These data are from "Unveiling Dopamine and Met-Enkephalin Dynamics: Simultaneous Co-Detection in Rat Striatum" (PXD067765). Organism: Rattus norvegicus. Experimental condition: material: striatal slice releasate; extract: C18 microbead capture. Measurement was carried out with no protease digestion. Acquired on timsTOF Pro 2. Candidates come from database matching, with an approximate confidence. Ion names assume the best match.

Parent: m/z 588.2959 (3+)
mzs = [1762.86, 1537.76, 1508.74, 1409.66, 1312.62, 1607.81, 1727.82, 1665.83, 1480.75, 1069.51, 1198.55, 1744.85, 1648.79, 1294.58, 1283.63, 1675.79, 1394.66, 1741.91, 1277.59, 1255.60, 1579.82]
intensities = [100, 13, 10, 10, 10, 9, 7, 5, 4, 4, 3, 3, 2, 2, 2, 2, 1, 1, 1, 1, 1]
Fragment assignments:
y13 1537.76
y14 1665.83
b9 1069.51
b10 1198.55
b11 1312.62
b12 1409.66
b13 1508.74
b14 1607.81
y14-NH3 1648.79
b11-H2O 1294.58
a13 1480.75
a14 1579.82
parent 1762.86
Best candidate: PQKSQRTQDENPVVH
P(correct): 0.99
Formula: C73H119N25O26
Theoretical neutral mass: 1761.8758 Da
Share of listed intensity explained: 90%
Backbone bonds with an ion: 8 of 14
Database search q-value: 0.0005
From protein: Myelin basic protein (Mbp, P02688)
Residues: 98-112
Observed mass: 1761.866 Da